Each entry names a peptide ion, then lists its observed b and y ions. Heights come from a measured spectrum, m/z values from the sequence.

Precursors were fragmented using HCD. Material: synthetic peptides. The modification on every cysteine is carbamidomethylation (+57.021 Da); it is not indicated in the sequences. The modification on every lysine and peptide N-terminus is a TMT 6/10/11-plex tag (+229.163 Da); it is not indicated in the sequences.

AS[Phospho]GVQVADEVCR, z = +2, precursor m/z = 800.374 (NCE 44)
{175.119, 100.0} y_1
{301.207, 50.0} b_1
{335.150, 20.0} y_2
{434.218, 32.0} y_3
{468.206, 2.0} b_2
{525.227, 4.0} b_3
{563.261, 74.0} y_4
{624.296, 10.0} b_4
{678.288, 5.0} y_5
{749.325, 7.0} y_6
{752.354, 11.0} b_5
{848.393, 6.0} y_7
{976.452, 2.0} y_8
{1132.542, 3.0} y_10

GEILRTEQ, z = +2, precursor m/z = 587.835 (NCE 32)
{399.755, 25.0} b_5 2+
{416.234, 28.0} b_2
{450.279, 15.0} b_6 2+
{514.801, 100.0} b_7 2+
{529.318, 43.0} b_3
{642.402, 39.0} b_4
{759.436, 24.0} y_6
{888.479, 11.0} y_7

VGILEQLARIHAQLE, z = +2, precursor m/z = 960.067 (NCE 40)
{329.239, 82.0} b_1
{386.260, 100.0} b_2
{499.344, 78.0} b_3
{597.299, 22.0} y_5
{605.379, 40.0} b_9 2+
{612.428, 43.0} b_4
{730.451, 35.0} b_11 2+
{741.471, 38.0} b_5
{765.970, 34.0} b_12 2+
{829.999, 37.0} b_13 2+
{866.484, 16.0} y_7
{869.529, 45.0} b_6
{937.521, 15.0} y_8
{982.613, 16.0} b_7
{1053.651, 16.0} b_8
{1178.664, 29.0} y_10
{1307.707, 17.0} y_11
{1420.791, 22.0} y_12
{1590.896, 18.0} y_14

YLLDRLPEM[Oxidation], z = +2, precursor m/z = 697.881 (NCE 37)
{166.053, 12.2} y_1
{295.096, 6.1} y_2
{392.149, 26.8} y_3
{393.234, 63.4} b_1
{445.768, 100.0} b_5 2+
{502.311, 25.6} b_6 2+
{505.233, 3.7} y_4
{506.318, 43.9} b_2
{550.837, 12.2} b_7 2+
{615.358, 74.4} b_8 2+
{619.402, 42.7} b_3
{661.334, 14.6} y_5
{734.429, 93.9} b_4
{889.445, 9.8} y_7
{890.530, 9.8} b_5
{1002.529, 23.2} y_8

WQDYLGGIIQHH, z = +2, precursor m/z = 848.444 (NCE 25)
{156.077, 75.0} y_1
{293.136, 48.0} y_2
{416.250, 10.0} b_1
{421.194, 18.0} y_3
{534.278, 19.0} y_4
{544.308, 7.0} b_2
{659.335, 48.0} b_3
{704.384, 3.0} y_6
{761.405, 11.0} y_7
{770.909, 100.0} b_11 2+
{822.398, 13.0} b_4
{874.489, 5.0} y_8
{935.482, 19.0} b_5
{992.504, 8.0} b_6
{1037.553, 28.0} y_9
{1049.525, 24.0} b_7
{1162.609, 43.0} b_8
{1275.693, 41.0} b_9
{1280.638, 4.0} y_11
{1403.752, 67.0} b_10
{1540.811, 22.0} b_11

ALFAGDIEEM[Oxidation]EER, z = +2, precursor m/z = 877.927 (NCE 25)
{175.119, 39.0} y_1
{301.207, 51.0} b_1
{304.162, 45.0} y_2
{414.291, 67.0} b_2
{433.204, 4.0} y_3
{561.360, 46.0} b_3
{580.240, 18.0} y_4
{632.397, 41.0} b_4
{689.418, 9.0} b_5
{709.282, 22.0} y_5
{804.445, 100.0} b_6
{838.325, 7.0} y_6
{917.529, 22.0} b_7
{951.409, 61.0} y_7
{1046.572, 43.0} b_8
{1066.436, 6.0} y_8
{1123.457, 27.0} y_9
{1175.615, 32.0} b_9
{1194.494, 30.0} y_10
{1322.650, 6.0} b_10
{1341.563, 41.0} y_11
{1451.693, 18.0} b_11
{1454.647, 23.0} y_12
{1580.735, 18.0} b_12

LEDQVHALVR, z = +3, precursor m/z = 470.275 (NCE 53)
{175.119, 76.2} y_1
{274.187, 14.3} y_2
{298.187, 4.8} y_5 2+
{343.254, 61.9} b_1
{387.271, 16.7} y_3
{458.309, 40.5} y_4
{472.297, 52.4} b_2
{587.324, 100.0} b_3
{595.367, 9.5} y_5
{715.382, 14.3} b_4

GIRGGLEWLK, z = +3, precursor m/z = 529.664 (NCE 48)
{278.692, 9.0} b_3 2+
{287.192, 19.0} b_1
{307.203, 2.0} b_4 2+
{335.714, 9.0} b_5 2+
{376.276, 100.0} y_1
{392.256, 6.0} b_6 2+
{400.276, 23.0} b_2
{456.777, 52.0} b_7 2+
{489.360, 62.0} y_2
{549.817, 9.0} b_8 2+
{556.377, 4.0} b_3
{594.359, 1.0} y_8 2+
{606.359, 2.0} b_9 2+
{670.420, 3.0} b_5
{675.439, 18.0} y_3
{783.504, 5.0} b_6
{804.482, 5.0} y_4
{912.546, 22.0} b_7
{917.566, 1.0} y_5
{1031.609, 4.0} y_7
{1098.626, 4.0} b_8